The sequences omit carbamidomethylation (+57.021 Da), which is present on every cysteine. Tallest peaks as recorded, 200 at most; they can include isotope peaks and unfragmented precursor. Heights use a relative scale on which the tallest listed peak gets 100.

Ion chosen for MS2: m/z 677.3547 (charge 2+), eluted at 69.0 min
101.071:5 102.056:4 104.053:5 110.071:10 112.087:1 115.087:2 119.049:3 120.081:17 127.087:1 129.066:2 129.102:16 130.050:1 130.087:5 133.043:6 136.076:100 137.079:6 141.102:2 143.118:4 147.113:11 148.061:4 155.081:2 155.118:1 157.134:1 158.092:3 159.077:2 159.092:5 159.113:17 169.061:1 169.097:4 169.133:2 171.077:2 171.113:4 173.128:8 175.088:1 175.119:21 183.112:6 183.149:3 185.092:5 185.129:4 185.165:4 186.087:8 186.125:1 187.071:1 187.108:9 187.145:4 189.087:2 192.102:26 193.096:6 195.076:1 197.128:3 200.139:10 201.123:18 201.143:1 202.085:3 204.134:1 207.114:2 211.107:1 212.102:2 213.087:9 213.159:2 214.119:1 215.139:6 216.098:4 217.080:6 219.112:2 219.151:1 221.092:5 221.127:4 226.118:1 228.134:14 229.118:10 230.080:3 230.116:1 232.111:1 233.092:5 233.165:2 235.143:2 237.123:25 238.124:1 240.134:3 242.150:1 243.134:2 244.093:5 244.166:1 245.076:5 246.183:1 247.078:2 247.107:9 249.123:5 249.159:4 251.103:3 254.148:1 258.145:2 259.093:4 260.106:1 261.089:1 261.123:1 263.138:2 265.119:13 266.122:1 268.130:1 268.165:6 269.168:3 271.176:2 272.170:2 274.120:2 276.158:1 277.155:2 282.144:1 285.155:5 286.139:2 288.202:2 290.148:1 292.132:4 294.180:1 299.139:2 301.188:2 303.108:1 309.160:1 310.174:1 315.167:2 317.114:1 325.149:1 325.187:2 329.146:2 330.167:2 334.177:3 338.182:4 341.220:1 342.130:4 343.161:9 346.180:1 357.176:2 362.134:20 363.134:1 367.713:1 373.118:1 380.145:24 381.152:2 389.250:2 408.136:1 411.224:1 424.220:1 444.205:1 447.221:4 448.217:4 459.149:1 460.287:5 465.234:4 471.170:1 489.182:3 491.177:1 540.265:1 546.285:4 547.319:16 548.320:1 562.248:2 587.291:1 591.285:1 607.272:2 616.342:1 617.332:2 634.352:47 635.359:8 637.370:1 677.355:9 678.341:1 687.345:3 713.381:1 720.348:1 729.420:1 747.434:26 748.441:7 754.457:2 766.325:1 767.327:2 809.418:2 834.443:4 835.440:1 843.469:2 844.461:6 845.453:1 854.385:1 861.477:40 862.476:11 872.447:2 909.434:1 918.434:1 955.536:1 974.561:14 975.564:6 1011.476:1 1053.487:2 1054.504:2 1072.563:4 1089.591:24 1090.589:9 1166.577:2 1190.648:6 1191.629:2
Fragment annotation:
  175.119 y1
  288.202 y2
  389.250 y3
  460.287 y4
  547.319 y5
  634.352 y6
  747.434 y7
  861.477 y8
  974.561 y9
  1089.591 y10
  265.119 b2
  380.145 b3
  607.272 b5
  158.092 y1-17
  271.176 y2-17
  616.342 y6-18
  729.420 y7-18
  843.469 y8-18
  1072.563 y10-17
  247.107 b2-18
  362.134 b3-18
  237.123 a2
  677.355 precursor(2+)
  159.077 int(SA)
  173.128 int(LS-28)
  183.112 int(LS-18)
  187.145 int(TI-28)
  189.087 int(TD-28)
  197.128 int(TI-18)
  200.139 int(LN-28)
  201.123 int(LS)
  215.139 int(TI)
  217.080 int(TD)
  228.134 int(LN)
  229.118 int(DL)
  315.167 int(NLS)
  330.167 int(TDL)
  341.220 int(LNL)
  343.161 int(DLN)
  112.087 immonium R-17
  136.076 immonium Y
  137.079 immonium Y+i
  201.143 int(LN-28)+i
  238.124 a2+i
  266.122 b2+i
  363.134 b3-18+i
  381.152 b3+i
  548.320 y5+i
  635.359 y6+i
  748.441 y7+i
  862.476 y8+i
  975.564 y9+i
  1090.589 y10+i
Peptide call: YTDLNLSSATIR, 0.99
Elemental formula: C58H96N16O21
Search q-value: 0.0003
Stretches of unproven order: Y1-T2

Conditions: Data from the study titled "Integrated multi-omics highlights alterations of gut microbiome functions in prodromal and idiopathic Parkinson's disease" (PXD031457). Recorded for this sample: organism: human gut metagenome; material: feces. enzyme=trypsin. Spectra were acquired on Q Exactive HF.